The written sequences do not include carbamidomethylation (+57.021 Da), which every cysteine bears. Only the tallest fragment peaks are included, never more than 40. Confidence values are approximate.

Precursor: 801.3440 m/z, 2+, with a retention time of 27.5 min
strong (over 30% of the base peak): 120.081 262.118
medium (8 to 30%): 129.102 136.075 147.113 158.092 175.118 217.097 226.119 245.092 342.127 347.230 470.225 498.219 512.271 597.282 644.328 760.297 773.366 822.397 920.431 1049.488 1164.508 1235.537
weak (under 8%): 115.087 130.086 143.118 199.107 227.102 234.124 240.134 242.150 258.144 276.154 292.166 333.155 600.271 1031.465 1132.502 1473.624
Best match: QPEDSTAICQCHR (90%)
Modified residues: only the fixed ones
Explained intensity: 14%
Backbone bonds with an ion: 6 of 12
Protein match: Protein O-glucosyltransferase 3 (POGLUT3, Q7Z4H8)
Taxon: Homo sapiens
Neutral mass: 1600.673 Da
Specificity: one end was not made by the enzyme
Stretches of unproven order: E3-D4, S5-I8, Q10-H12
Peaks accounted for: y1-NH3 158.092, y1 175.118, b2 226.119, y4 600.271, y5 760.297, y9 1132.502, y12 1473.624

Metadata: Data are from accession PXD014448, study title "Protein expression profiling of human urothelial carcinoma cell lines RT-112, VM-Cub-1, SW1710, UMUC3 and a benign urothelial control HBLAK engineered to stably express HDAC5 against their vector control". The sample comes from Homo sapiens. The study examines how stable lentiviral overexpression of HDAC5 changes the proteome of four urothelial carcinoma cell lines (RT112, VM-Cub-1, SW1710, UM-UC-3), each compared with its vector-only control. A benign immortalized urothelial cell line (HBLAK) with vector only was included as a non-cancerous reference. Experimental condition: strain: UM-UC-3; material: cultured cells; genotype: empty vector control; health: urothelial carcinoma; medium: DMEM GlutaMAX with 10% fetal calf serum. enzyme=trypsin. The fragmentation method was HCD, and the measurements were made on Q Exactive.